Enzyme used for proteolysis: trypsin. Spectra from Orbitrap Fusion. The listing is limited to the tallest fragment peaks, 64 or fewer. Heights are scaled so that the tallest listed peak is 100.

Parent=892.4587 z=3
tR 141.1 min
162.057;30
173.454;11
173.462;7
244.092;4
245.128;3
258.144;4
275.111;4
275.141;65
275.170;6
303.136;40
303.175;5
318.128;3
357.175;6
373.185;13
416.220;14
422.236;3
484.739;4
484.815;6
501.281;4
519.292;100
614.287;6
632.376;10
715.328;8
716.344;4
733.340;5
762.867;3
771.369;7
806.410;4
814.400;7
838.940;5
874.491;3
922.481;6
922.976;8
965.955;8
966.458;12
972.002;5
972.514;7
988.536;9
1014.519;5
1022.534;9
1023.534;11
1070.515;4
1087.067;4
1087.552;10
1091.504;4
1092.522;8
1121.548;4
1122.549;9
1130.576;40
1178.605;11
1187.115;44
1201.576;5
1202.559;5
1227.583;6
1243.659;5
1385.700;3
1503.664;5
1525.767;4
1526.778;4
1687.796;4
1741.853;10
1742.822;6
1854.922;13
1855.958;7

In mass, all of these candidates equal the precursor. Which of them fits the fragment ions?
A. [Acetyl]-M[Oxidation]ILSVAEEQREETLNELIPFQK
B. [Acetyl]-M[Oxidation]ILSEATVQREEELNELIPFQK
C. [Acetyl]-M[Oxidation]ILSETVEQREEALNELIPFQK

It is C, [Acetyl]-M[Oxidation]ILSETVEQREEALNELIPFQK. Match counts for b and y ions: 14 for A, 15 for B and 18 for C.

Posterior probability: 90%
Fragment annotation: [(275.170, "y2"), (422.236, "y3"), (519.292, "y4"), (632.376, "y5"), (874.491, "y7"), (988.536, "y8"), (922.481, "y15(2+)"), (972.002, "y16(2+)"), (1022.534, "y17(2+)"), (1087.067, "y18(2+)"), (1130.576, "y19(2+)"), (1187.115, "y20(2+)"), (1243.659, "y21(2+)"), (303.136, "b2"), (416.220, "b3"), (733.340, "b6"), (1687.796, "b14"), (965.955, "b16(2+)"), (258.144, "y2-NH3"), (501.281, "y4-H2O"), (1178.605, "y20-NH3(2+)"), (614.287, "b5-H2O"), (715.328, "b6-H2O"), (814.400, "b7-H2O"), (1227.583, "b10-H2O"), (1070.515, "b18-NH3(2+)"), (162.057, "a1"), (275.141, "a2"), (244.092, "int(NE)"), (245.128, "int(PF)"), (318.128, "int(SET)"), (357.175, "int(VEQ)"), (373.185, "int(PFQ)"), (922.976, "y15(2+) iso1"), (966.458, "b16(2+) iso1")]